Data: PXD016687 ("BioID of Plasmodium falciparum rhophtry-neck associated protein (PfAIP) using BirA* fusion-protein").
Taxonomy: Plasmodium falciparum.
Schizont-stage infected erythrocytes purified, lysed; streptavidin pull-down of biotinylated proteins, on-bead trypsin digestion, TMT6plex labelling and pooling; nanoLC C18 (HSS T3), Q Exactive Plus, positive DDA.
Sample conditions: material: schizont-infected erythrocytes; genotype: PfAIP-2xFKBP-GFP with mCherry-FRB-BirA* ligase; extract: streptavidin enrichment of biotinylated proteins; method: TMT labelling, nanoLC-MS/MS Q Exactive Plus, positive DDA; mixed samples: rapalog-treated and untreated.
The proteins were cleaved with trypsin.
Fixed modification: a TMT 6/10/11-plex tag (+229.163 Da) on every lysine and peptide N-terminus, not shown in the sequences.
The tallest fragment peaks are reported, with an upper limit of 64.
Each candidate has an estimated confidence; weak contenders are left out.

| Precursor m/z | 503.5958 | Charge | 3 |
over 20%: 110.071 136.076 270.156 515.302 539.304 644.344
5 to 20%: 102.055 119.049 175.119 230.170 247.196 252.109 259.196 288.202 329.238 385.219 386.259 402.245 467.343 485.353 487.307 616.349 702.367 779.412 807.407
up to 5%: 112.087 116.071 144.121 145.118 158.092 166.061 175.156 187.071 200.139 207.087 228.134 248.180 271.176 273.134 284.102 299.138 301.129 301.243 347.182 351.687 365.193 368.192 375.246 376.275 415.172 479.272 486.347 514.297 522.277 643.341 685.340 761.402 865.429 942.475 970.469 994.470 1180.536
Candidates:
* VGEEYYHNLR (99%)
Calculated mass: 1507.7622 Da; Precursor error: +2.2 ppm; Share of listed intensity explained: 88%; Cleavages seen: 9 of 9; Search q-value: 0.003; From protein: SNF2 helicase, putative (PF3D7_0624600, C6KT82); Position in protein: 1536-1545; Neutral mass: 1507.766 Da; Specificity: one end was not made by the enzyme
Ion assignments: 175.119 is y1 | 288.202 is y2 | 402.245 is y3 | 539.304 is y4 | 270.156 is y4 2+ | 702.367 is y5 | 351.687 is y5 2+ | 865.429 is y6 | 994.470 is y7 | 1180.536 is y9 | 329.238 is b1 | 386.259 is b2 | 515.302 is b3 | 644.344 is b4 | 807.407 is b5 | 970.469 is b6 | 158.092 is y1-NH3 | 271.176 is y2-NH3 | 385.219 is y3-NH3 | 522.277 is y4-NH3 | 685.340 is y5-NH3 | 301.243 is a1 | 487.307 is a3 | 616.349 is a4 | 779.412 is a5 | 942.475 is a6 | 187.071 is int(GE) | 200.139 is int(NL-CO) | 228.134 is int(NL) | 252.109 is int(HN) | 273.134 is int(YH-CO) | 301.129 is int(YH) | 365.193 is int(HNL) | 415.172 is int(YHN) | 102.055 is immonium E | 110.071 is immonium H | 112.087 is immonium R-NH3 | 136.076 is immonium Y | 230.170 is cleaved tag